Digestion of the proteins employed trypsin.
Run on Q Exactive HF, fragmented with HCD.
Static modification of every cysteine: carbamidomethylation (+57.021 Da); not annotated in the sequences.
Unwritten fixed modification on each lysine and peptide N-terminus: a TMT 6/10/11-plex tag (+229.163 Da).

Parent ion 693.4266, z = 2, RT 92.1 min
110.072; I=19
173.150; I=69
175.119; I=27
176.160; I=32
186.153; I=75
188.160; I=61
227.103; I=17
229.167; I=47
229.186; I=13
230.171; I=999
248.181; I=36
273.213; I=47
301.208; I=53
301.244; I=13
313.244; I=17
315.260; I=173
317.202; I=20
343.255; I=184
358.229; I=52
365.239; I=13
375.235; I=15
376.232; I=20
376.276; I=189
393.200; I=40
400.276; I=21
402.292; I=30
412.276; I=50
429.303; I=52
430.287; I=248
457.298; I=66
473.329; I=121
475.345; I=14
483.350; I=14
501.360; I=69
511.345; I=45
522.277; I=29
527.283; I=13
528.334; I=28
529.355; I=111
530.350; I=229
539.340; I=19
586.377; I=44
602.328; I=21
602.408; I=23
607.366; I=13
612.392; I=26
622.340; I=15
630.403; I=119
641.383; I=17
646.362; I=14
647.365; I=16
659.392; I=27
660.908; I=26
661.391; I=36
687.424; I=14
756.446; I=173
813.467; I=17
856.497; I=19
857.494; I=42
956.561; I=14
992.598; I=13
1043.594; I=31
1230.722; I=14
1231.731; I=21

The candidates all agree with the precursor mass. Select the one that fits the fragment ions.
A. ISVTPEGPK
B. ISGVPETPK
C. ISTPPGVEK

Option A. The number of matched b and y ions is 13 for A, 7 for B and 5 for C.

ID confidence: near certain
Peak labels: 227.103 internal-PE, 230.171 tag ion, 315.260 a1, 343.255 b1, 376.276 y1, 402.292 a2, 412.276 b2-H2O, 430.287 b2, 473.329 y2, 501.360 a3, 511.345 b3-H2O, 529.355 b3, 530.350 y3, 602.408 a4, 612.392 b4-H2O, 630.403 b4, 641.383 y4-H2O, 659.392 y4, 756.446 y5, 856.497 b6, 857.494 y6, 956.561 y7, 1043.594 y8